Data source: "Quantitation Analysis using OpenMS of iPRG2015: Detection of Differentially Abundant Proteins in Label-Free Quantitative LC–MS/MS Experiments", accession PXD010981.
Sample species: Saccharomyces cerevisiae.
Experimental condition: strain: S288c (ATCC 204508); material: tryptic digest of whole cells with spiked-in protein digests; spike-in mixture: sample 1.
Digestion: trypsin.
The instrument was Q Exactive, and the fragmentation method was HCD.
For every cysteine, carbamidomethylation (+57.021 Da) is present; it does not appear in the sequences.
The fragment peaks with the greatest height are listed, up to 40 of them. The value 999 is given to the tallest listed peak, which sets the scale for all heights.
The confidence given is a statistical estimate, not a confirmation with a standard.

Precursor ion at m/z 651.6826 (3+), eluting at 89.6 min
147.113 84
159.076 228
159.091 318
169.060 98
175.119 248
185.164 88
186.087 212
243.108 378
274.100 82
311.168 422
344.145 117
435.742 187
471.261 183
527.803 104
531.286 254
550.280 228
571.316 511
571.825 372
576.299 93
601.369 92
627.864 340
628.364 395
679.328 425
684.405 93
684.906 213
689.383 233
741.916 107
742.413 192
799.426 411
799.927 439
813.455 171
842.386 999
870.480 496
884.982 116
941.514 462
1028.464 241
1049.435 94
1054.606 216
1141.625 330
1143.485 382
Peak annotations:
  175.12 y1
  531.29 y5
  813.46 y8
  870.48 y9
  435.74 y9++
  941.51 y10
  471.26 y10++
  1054.61 y11
  527.80 y11++
  1141.63 y12
  571.32 y12++
  627.86 y13++
  684.41 y14++
  741.92 y15++
  799.43 y16++
  186.09 b2
  243.11 b3
  169.06 b2-NH3
  159.08 internal AS
  344.15 internal LDD
  628.36 y13++ isotope
  742.41 y15++ isotope
  799.93 y16++ isotope
Peptide matches: {"ANGLDDLLSLAGGPKPASTR": "99%"}
Elemental formula: C83H141N25O29
Calculated mass: 1952.0327 Da
Cleavages seen: 13 of 19
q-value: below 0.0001
Protein match: COPII coat assembly protein SEC16 (SEC16, P48415)
Location: 2159-2178
Taxon: Saccharomyces cerevisiae
Observed mass: 1952.026 Da